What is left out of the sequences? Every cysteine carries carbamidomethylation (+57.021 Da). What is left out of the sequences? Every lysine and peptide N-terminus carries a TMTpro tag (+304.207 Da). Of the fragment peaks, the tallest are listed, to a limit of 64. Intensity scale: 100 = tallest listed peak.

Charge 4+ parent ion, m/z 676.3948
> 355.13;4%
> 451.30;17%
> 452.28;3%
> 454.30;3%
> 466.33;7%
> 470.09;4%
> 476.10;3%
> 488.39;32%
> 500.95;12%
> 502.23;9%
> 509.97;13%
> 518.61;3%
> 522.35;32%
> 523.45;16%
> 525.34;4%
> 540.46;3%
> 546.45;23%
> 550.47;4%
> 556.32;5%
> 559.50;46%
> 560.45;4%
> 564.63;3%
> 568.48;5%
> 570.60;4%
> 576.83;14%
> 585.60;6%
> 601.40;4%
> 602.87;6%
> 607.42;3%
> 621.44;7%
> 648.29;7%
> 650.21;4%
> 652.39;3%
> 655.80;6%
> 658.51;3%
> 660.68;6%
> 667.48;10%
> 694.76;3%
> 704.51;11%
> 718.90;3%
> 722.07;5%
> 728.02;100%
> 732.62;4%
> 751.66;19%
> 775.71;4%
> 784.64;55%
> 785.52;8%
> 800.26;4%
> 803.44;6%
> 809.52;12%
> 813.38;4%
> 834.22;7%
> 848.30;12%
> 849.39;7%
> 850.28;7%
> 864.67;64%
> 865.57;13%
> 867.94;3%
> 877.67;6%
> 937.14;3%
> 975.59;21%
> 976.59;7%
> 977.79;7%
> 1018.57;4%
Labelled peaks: 451.30 [y1]; 452.28 [y1 iso1]; 488.39 [y6++]; 522.35 [y2]; 559.50 [b8-H2O++]; 621.44 [y3]; 648.29 [b9++]; 704.51 [y7++]; 784.64 [y8++]; 864.67 [b10++]; 877.67 [y10++]; 975.59 [y6]; 976.59 [y6 iso1]; 1018.57 [b7-H2O]
Assignment: LISETTSVCKPEQVAK
Probability correct: 0.99
Mods: only the fixed ones; Chemical formula: C100[13C]21H207N23[15N]6O36S; Intensity explained: 42%; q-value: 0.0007; From protein: 3-ketodihydrosphingosine reductase (KDSR, Q06136); Species: Homo sapiens; Neutral mass: 2701.550 Da

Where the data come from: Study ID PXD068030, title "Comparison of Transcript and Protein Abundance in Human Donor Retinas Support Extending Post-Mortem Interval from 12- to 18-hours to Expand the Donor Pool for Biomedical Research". Sample organism: Homo sapiens. Sample details: material: retina (macular punch inferior to fovea); mixed in multiplex: post-mortem interval 12 h and 18 h, 7 donors; fraction: high pH fraction 28% acetonitrile. The proteins were cleaved with trypsin. Data were collected with CID fragmentation on Orbitrap Eclipse. MS2 resolution: low (0.5 m/z tolerance).